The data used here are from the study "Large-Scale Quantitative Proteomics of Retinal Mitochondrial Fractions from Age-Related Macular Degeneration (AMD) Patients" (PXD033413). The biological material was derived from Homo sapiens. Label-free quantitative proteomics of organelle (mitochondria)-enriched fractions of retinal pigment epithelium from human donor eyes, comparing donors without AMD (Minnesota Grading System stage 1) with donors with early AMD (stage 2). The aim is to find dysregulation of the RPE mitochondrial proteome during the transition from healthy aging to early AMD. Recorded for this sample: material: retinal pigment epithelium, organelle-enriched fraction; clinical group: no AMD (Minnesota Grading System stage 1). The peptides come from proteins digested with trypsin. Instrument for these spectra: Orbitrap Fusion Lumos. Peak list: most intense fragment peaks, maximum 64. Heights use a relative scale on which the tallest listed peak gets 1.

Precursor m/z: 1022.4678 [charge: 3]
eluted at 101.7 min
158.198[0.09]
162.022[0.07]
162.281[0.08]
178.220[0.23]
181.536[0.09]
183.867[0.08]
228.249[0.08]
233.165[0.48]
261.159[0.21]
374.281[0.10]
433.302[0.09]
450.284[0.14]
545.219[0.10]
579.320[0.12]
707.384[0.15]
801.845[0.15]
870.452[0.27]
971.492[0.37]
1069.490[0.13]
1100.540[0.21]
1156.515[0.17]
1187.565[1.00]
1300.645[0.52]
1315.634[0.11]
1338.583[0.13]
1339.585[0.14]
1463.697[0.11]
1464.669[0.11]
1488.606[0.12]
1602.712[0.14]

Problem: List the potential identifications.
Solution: LFEGENEHLSSMNNYLSETYQEFRK
ID confidence: high, 99%

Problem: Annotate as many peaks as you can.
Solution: 450.284 y3; 579.320 y4; 707.384 y5; 870.452 y6; 971.492 y7; 1100.540 y8; 1187.565 y9; 1300.645 y10; 1463.697 y11; 1338.583 y22++; 261.159 b2; 1069.490 b9; 1156.515 b10; 1602.712 b14; 801.845 b14++; 233.165 a2

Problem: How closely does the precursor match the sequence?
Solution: Calculated m/z: 1022.4697; error: -1.9 ppm.

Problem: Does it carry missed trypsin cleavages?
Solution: After R24; 1 in total.

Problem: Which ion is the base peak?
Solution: The annotation at m/z 1187.565 is y9, which stands for the last 9 residues (SETYQEFRK), charge 1+.

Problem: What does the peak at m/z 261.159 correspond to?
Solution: The peak at m/z 261.159 belongs to b2, i.e. the first 2 residues (LF), charge 1+.